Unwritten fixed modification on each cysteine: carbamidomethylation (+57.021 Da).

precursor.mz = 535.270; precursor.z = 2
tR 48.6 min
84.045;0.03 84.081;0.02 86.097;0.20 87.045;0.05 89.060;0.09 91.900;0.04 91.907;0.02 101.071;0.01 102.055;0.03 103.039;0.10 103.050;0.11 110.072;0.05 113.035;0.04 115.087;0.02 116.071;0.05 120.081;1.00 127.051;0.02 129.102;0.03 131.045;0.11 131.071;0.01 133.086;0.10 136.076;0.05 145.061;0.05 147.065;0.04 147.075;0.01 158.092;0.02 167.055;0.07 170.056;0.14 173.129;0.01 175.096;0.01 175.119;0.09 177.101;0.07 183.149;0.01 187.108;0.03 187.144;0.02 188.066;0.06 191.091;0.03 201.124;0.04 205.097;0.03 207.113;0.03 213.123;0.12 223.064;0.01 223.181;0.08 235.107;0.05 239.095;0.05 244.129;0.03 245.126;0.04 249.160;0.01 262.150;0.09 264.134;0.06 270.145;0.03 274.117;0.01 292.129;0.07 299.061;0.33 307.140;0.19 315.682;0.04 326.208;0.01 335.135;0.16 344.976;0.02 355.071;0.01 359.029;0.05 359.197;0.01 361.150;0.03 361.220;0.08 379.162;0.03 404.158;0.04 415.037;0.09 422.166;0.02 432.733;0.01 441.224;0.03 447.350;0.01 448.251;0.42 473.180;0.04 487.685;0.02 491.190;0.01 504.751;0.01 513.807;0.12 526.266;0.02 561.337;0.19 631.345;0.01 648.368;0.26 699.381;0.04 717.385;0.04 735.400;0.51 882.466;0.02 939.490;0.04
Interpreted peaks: {"y1": 175.119, "y2": 262.150, "y3": 361.220, "y4": 448.251, "y5": 561.337, "y6": 648.368, "y7": 735.400, "y8": 882.466, "y9": 939.490, "b1": 131.045, "b2": 188.066, "b3": 335.135, "b4": 422.166, "y1-NH3": 158.092, "y2-NH3": 245.126, "y6-NH3": 631.345, "y6-H2O^2+": 315.682, "y7-H2O": 717.385, "y7-H2O^2+": 359.197, "y8-H2O^2+": 432.733, "b2-H2O": 170.056, "b4-H2O": 404.158, "b5-H2O": 491.190, "a1": 103.050, "a3": 307.140, "prec-H2O^2+": 526.266, "internal SI-CO": 173.129, "internal GF-CO": 177.101, "internal SV": 187.108, "internal SI": 201.124, "internal GF": 205.097, "internal FS-CO": 207.113, "internal FS": 235.107, "internal GFS-H2O": 274.117, "internal GFS": 292.129, "internal GFSS": 379.162, "L/I immonium": 86.097, "F immonium": 120.081}
Leading candidate: [+43.0058]-SGFSSISVSR - 0.99
Molecular formula: C44H72N14O17
Calculated mass: 1068.5200 Da
Matched intensity: 66%
Bonds covered: 9 of 9
Residues whose order the peaks leave open: none

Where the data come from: organism=Homo sapiens. The proteins were cleaved with trypsin. Fragment ions were generated by HCD.